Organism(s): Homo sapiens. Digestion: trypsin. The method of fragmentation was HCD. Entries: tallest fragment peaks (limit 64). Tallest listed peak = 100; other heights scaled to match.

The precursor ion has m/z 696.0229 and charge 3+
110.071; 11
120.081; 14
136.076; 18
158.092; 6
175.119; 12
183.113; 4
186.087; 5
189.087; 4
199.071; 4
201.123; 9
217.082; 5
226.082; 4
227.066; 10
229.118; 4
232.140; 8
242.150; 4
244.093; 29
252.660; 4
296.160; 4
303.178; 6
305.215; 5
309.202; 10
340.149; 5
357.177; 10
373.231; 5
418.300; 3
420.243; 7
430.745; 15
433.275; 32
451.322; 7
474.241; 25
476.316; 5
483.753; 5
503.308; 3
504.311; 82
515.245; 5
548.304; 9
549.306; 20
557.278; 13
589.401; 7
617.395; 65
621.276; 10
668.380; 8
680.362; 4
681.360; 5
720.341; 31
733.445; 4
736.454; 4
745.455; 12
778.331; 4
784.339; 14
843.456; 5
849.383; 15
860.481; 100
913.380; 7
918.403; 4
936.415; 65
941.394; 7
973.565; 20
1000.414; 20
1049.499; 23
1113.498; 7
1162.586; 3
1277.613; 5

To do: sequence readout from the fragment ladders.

The precursor's neutral mass is 2085.047 Da, given m/z 696.0229 and charge 3+.

The y-ion series, read from the C-terminus, with a start of 19.018 (water plus a proton):
y1 175.119: +156.101 = R
y2 232.140: +57.021 = G
y3 303.178: +71.038 = A
y5 474.241: +171.063 = a gap (could be G + N, in either order)
y6 621.276: +147.035 = M(+15.99)
y7 784.339: +163.063 = Y
y8 913.380: +129.041 = E
y9 1000.414: +87.034 = S
y10 1113.498: +113.084 = L/I
How far from the last y ion to MH+? 972.56 = a gap of unknown composition

b series, N-terminal residue first, counted from a proton (1.007):
b1 433.275: +432.268 = Q with the terminal +304.21
b2 504.311: +71.036 = A
b3 617.395: +113.084 = L/I
b4 745.455: +128.060 = Q
b5 860.481: +115.026 = D
b6 973.565: +113.084 = L/I

So far the sequence reads [TMTpro]-QALQDLLSEYM[Oxidation]{171.063}AGR, with masses in place of the unread parts. Mass does not tell L from I, so L stands for either.

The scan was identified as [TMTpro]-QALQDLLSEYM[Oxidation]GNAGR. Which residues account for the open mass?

GN weighs 171.064, for the gap of 171.063.
Calculated mass 2085.049 Da; observed 2085.047 Da.

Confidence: 99%
Peaks accounted for:
- 175.119: y1
- 232.140: y2
- 303.178: y3
- 474.241: y5
- 621.276: y6
- 784.339: y7
- 913.380: y8
- 1000.414: y9
- 1113.498: y10
- 433.275: b1
- 504.311: b2
- 617.395: b3
- 745.455: b4
- 860.481: b5
- 973.565: b6
- 158.092: y1-NH3
- 557.278: y6-CH4SO
- 720.341: y7-CH4SO
- 849.383: y8-CH4SO
- 936.415: y9-CH4SO
- 1049.499: y10-CH4SO
- 1162.586: y11-CH4SO
- 1277.613: y12-CH4SO
- 843.456: b5-NH3
- 476.316: a2
- 589.401: a3
- 183.113: internal-LS-H2O
- 186.087: internal-NA
- 189.087: internal-SE-CO
- 199.071: internal-SE-H2O
- 201.123: internal-LS
- 217.082: internal-SE
- 229.118: internal-DL
- 242.150: internal-LQ
- 244.093: internal-QD
- 357.177: internal-LQD
- 136.076: imm(Y)
- 305.215: tag ion